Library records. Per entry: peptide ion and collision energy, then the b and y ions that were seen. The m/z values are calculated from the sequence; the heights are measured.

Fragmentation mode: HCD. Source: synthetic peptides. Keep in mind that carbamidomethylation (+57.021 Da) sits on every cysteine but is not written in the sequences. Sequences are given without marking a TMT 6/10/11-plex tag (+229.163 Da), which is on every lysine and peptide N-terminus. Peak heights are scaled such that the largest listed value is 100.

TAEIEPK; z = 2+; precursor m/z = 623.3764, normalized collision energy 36
331.218:16.0 [b1]
376.276:10.0 [y1]
402.255:13.0 [b2]
473.328:100.0 [y2]
531.298:38.0 [b3]
602.371:15.0 [y3]
644.382:20.0 [b4]
715.455:15.0 [y4]
773.424:59.0 [b5]
844.498:8.0 [y5]
915.535:14.0 [y6]

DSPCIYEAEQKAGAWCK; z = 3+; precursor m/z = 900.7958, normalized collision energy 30
345.197:100.0 [b1]
376.276:50.0 [y1]
432.229:75.0 [b2]
536.306:50.0 [y2]
639.873:25.0 [y7^2]
703.903:75.0 [y8^2]
722.386:50.0 [y3]
802.397:25.0 [b5]
803.942:50.0 [y10^2]
850.444:75.0 [y5]
868.464:50.0 [y11^2]
890.453:100.0 [b11^2]
921.481:75.0 [y6]
925.972:50.0 [b12^2]
949.995:50.0 [y12^2]
954.482:25.0 [b13^2]
990.001:25.0 [b14^2]
1094.503:25.0 [b7]
1135.079:75.0 [y15^2]
1178.595:50.0 [y16^2]

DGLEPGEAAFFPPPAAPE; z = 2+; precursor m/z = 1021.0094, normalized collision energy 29
245.113:49.0 [y2]
316.150:7.0 [y3]
345.197:5.0 [b1]
484.240:5.0 [y5]
581.293:25.0 [y6]
644.345:22.0 [b4]
678.346:93.0 [y7]
825.414:4.0 [y8]
927.462:7.0 [b7]
998.499:5.0 [b8]
1069.536:19.0 [b9]
1216.605:36.0 [b10]
1363.673:100.0 [b11]
1460.726:6.0 [b12]
1725.869:3.0 [b15]

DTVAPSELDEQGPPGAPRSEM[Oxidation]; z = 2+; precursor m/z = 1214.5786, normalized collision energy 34
345.197:44.0 [b1]
446.245:59.0 [b2]
545.313:83.0 [b3]
616.350:100.0 [b4]
635.282:5.0 [y5]
636.288:1.0 [y12^2]
706.319:2.0 [y6]
713.403:4.0 [b5]
763.340:1.0 [y7]
800.435:4.0 [b6]
860.393:2.0 [y8]
929.478:9.0 [b7]
957.446:5.0 [y9]
1014.467:4.0 [y10]
1024.018:2.0 [b18^2]
1042.562:4.0 [b8]
1132.056:3.0 [b20^2]
1142.526:1.0 [y11]
1157.589:19.0 [b9]
1271.568:4.0 [y12]
1286.631:6.0 [b10]
1386.595:2.0 [y13]
1414.690:5.0 [b11]
1471.711:5.0 [b12]
1812.807:2.0 [y17]